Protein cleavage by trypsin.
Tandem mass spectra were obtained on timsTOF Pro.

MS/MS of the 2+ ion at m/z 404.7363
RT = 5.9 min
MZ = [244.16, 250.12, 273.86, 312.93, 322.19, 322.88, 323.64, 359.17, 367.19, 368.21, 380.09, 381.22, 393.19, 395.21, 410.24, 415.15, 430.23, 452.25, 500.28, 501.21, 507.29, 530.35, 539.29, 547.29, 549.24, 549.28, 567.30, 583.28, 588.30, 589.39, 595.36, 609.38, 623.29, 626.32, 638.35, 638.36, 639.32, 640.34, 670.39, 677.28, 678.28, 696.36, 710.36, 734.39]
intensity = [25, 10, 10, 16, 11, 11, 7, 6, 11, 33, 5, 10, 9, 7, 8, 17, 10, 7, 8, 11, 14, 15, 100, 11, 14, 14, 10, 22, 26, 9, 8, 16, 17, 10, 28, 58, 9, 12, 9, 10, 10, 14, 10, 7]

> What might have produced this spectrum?
GLVSAHPK
P(correct): 95%

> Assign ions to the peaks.
244.16 is y2, 381.22 is y3, 410.24 is b5-H2O, 539.29 is y5, 547.29 is b6-H2O, 638.36 is y6

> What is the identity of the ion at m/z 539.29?
That's y5 at m/z 539.29, in other words the last 5 residues (SAHPK), charge 1+.